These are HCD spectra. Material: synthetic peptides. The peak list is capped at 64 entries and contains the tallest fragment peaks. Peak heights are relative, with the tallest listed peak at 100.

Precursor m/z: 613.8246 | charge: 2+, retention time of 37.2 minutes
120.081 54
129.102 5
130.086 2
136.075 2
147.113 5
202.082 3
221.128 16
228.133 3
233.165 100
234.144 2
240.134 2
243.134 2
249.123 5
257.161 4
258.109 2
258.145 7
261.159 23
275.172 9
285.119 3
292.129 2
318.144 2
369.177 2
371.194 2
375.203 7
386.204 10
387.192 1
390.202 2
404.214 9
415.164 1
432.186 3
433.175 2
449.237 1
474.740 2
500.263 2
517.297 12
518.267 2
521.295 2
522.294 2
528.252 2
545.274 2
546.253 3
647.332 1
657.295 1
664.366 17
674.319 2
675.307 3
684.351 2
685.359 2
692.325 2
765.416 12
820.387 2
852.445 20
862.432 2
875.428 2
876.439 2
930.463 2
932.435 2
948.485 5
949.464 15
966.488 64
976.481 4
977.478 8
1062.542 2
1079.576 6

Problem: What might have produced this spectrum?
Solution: FINSTFLEQK
Confidence: 99%

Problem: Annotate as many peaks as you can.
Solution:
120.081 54 imm. F
129.102 5 y1-H2O+
130.086 2 y1-NH3+
136.075 2 ?
147.113 5 y1+
202.082 3 internal NS
221.128 16 internal TF-CO
228.133 3 internal IN
233.165 100 a2+
234.144 2 ?
240.134 2 ?
243.134 2 internal LE
249.123 5 internal TF
257.161 4 y2-H2O+
258.109 2 internal EQ
258.145 7 y2-NH3+
261.159 23 b2+
275.172 9 y2+
285.119 3 ?
292.129 2 ?
318.144 2 ?
369.177 2 ?
371.194 2 internal LEQ
375.203 7 b3+
386.204 10 y3-H2O+
387.192 1 ?
390.202 2 internal FLE
404.214 9 y3+
415.164 1 ?
432.186 3 ?
433.175 2 ?
449.237 1 internal STFL
474.740 2 y8-H2O++
500.263 2 ?
517.297 12 y4+
518.267 2 ?
521.295 2 ?
522.294 2 ?
528.252 2 ?
545.274 2 b5-H2O+
546.253 3 b5-NH3+
647.332 1 ?
657.295 1 ?
664.366 17 y5+
674.319 2 ?
675.307 3 ?
684.351 2 ?
685.359 2 ?
692.325 2 ?
765.416 12 y6+
820.387 2 ?
852.445 20 y7+
862.432 2 ?
875.428 2 ?
876.439 2 ?
930.463 2 ?
932.435 2 ?
948.485 5 y8-H2O+
949.464 15 y8-NH3+
966.488 64 y8+
976.481 4 ?
977.478 8 ?
1062.542 2 ?
1079.576 6 y9+

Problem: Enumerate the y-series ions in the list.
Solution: y1, y2, y3, y4, y5, y6, y7, y8 and y9.

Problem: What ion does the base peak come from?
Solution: That peak, m/z 233.165, is a2+: the first 2 residues (FI), charge 1+, minus CO.

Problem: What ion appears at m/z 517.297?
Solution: mz=517.297; ion=y4+; description=the last 4 residues (LEQK), charge 1+

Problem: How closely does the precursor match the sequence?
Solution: The error is +0.3 ppm relative to the theoretical m/z of 613.8244.